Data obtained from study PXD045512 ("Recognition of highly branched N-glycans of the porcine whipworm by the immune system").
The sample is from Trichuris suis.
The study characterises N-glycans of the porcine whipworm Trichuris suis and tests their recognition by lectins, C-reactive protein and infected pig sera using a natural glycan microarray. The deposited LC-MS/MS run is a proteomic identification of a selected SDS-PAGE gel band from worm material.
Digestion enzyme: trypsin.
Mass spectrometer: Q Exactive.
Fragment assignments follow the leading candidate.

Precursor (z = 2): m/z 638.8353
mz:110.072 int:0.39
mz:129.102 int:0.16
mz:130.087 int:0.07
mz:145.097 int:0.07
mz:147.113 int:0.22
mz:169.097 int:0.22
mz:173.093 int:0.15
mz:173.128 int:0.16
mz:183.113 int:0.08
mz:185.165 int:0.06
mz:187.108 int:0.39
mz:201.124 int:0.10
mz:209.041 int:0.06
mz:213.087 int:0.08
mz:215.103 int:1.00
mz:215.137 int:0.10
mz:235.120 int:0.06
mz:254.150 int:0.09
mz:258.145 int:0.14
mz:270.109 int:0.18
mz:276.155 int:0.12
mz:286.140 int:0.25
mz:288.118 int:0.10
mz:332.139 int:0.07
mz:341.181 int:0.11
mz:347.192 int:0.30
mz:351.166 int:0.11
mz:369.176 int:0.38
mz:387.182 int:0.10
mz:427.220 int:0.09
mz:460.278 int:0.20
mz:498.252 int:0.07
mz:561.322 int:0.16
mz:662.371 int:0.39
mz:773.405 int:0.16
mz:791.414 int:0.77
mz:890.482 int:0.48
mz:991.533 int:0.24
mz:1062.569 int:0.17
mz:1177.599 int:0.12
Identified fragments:
147.113  y1
276.155  y2
347.192  y3
460.278  y4
561.322  y5
662.371  y6
791.414  y7
890.482  y8
991.533  y9
1062.569  y10
1177.599  y11
215.103  b2
286.140  b3
129.102  y1-H2O
130.087  y1-NH3
773.405  y7-H2O
369.176  b4-H2O
187.108  a2
258.145  a3
145.097  internal AT-CO
173.093  internal AT
173.128  internal TV-CO
183.113  internal TV-H2O
201.124  internal TV
270.109  internal DAT-H2O
288.118  internal DAT
Top candidate: VDATVETTLAEK - 99%
Modified residues: none
Chemical formula: C54H93N13O22
Bonds covered: 11 of 11
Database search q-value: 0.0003